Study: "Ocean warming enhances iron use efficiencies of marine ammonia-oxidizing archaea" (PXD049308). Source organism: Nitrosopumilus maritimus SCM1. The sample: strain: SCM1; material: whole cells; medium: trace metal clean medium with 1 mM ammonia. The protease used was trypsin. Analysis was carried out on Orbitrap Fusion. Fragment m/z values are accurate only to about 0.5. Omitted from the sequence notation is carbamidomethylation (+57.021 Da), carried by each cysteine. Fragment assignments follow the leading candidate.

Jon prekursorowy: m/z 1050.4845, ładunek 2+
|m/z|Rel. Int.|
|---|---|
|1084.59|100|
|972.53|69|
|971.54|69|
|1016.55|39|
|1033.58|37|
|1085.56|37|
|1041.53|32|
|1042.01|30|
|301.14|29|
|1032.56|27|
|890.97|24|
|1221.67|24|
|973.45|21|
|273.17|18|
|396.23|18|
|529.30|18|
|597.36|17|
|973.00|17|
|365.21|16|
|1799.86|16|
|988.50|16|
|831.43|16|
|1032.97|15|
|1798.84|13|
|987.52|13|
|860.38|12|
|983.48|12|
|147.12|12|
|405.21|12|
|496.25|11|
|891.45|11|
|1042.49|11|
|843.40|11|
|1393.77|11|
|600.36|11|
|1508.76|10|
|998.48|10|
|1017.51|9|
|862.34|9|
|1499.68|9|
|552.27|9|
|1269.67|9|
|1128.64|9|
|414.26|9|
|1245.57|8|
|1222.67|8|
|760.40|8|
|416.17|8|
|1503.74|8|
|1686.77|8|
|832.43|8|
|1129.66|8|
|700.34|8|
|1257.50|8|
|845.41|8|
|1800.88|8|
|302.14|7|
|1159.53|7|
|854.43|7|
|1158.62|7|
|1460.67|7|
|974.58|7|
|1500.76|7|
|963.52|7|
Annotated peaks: 147.12 [y1], 365.21 [y3], 496.25 [y4], 597.36 [y5], 760.40 [y6], 831.43 [y7], 987.52 [y9], 1084.59 [y10], 1221.67 [y11], 1393.77 [y13], 1508.76 [y14], 890.97 [y17^2+], 972.53 [y18^2+], 1016.55 [b10], 1269.67 [b13], 1503.74 [b15], 963.52 [y18-H2O^2+], 862.34 [b9-NH3], 998.48 [b10-H2O], 988.50 [a10], 1041.53 [p-H2O^2+], 832.43 [y7 isotope], 1017.51 [b10 isotope], 1085.56 [y10 isotope], 1222.67 [y11 isotope]
First choice: GVYGTNDTAHPGVAYTMSMK
Assignment confidence: 0.99
Mods: none
Cleavages seen: 13 of 19
Source protein: Sulfate adenylyltransferase (sat, A9A541)
Protein positions: 125-144
Species: Nitrosopumilus maritimus
Precursor neutral mass: 2098.954 Da